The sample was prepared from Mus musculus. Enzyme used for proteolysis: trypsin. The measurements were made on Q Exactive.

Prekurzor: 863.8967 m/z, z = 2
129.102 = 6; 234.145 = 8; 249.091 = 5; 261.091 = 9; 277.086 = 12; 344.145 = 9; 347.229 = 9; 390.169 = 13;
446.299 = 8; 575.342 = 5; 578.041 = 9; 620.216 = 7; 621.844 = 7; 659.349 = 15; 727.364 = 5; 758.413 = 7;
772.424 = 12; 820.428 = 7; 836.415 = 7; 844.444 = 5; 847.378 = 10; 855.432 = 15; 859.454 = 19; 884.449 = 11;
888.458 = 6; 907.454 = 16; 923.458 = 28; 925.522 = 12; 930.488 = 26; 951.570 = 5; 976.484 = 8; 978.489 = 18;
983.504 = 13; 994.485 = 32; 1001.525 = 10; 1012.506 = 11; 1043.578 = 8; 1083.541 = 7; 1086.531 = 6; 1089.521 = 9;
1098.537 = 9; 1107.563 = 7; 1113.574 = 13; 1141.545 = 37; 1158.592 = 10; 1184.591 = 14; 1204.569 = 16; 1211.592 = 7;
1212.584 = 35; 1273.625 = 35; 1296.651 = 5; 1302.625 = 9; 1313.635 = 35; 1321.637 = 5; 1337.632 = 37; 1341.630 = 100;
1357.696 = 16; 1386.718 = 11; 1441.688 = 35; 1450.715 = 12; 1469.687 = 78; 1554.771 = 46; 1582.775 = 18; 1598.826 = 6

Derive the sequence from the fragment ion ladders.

Precursor m/z = 863.8967, charge = 2+, neutral mass = 1725.779 Da.

The y-ion series, read from the C-terminus, with a start of 19.018 (water plus a proton):
y2 234.145: +215.127 = a mass that would fit K + S
y3 347.229: +113.084 = L/I
y4 446.299: +99.070 = V
y5 575.342: +129.043 = E
y7 836.415: +261.073 = a mass that would fit M(+15.99) + N
y8 923.458: +87.043 = S
y9 994.485: +71.027 = A
y10 1107.563: +113.078 = L/I
y12 1337.632: +230.069 = a mass that would fit D + D
y13 1450.715: +113.083 = L/I
The gap from the last y ion to the whole peptide (MH+) is 276.07, which corresponds to a mass that would fit E + M(+15.99)

Reading the b ions from the N-terminus, with a proton (1.007) as the start:
b2 277.086: +276.079 = a mass that would fit E + M(+15.99)
b3 390.169: +113.083 = L/I
b5 620.216: +230.047 = a mass that would fit D + D

What the steps support is [276.079 Da]L[230.047 Da]LAS[261.073 Da]EVL[215.127 Da]; they leave the rest open. Each L may be isoleucine.

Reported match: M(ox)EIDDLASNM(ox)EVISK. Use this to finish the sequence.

M(ox)E accounts for the 276.079 gap (calc. 276.078).
DD accounts for the 230.047 gap (calc. 230.054).
NM(ox) accounts for the 261.073 gap (calc. 261.078).
SK accounts for the 215.127 gap (calc. 215.127).
Total: 1725.780 Da calculated, 1725.779 Da from the precursor.

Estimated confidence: very strong
Labelled peaks:
mz,ion
129.10,y1-H2O
234.15,y2
249.09,a2
277.09,b2
344.15,int IDD
347.23,y3
390.17,b3
446.30,y4
575.34,y5
620.22,b5
772.42,y7-CH4SO
836.42,y7
859.45,y8-CH4SO
923.46,y8
930.49,y9-CH4SO
976.48,y9-H2O
994.49,y9
1043.58,y10-CH4SO
1107.56,y10
1204.57,y11-H2O
1273.63,y12-CH4SO
1337.63,y12
1386.72,y13-CH4SO
1450.72,y13